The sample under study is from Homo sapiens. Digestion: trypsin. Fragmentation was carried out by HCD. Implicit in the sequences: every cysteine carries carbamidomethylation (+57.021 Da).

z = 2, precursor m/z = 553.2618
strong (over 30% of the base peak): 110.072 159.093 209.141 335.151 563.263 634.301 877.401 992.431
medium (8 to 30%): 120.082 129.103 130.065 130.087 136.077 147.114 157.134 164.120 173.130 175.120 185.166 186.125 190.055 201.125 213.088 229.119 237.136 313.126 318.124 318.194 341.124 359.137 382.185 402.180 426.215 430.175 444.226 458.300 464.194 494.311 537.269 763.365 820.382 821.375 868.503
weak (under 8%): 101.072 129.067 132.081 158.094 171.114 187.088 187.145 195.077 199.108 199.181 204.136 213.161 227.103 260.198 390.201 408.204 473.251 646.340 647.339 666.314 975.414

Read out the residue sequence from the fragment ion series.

A neutral mass of 1104.509 Da follows from the precursor at m/z 553.2618 with charge 2+.

Stepping through the y ions from the C-terminus, beginning from water plus a proton (19.018):
y1 175.120: +156.102 = R
y2 335.151: +160.031 = C(+57.02)
y3 464.194: +129.043 = E
y4 563.263: +99.069 = V
y5 634.301: +71.038 = A
y6 820.382: +186.081 = W
y7 877.401: +57.019 = G
y8 992.431: +115.030 = tentatively D
Difference between MH+ and the last y ion: 113.09 = L/I

Combined: L[115.030]GWAVECR. These steps give only the mass of each gap. Each L may be isoleucine.

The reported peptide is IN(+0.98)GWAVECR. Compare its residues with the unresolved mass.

115.030: N(+0.98), 115.027 by calculation
The whole peptide comes to 1104.502 Da, against 1104.509 measured.

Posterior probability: 0.99
Marked peaks:
634.301 → y5+
992.431 → y8+
563.263 → y4+
335.151 → y2+
159.093 → W immonium
877.401 → y7+
175.120 → y1+
464.194 → y3+
820.382 → y6+
359.137 → internal N(+0.98)GW
430.175 → internal N(+0.98)GWA
402.180 → y6-NH3++
229.119 → b2+
201.125 → a2+
318.124 → y2-NH3+
171.114 → internal AV
158.094 → y1-NH3+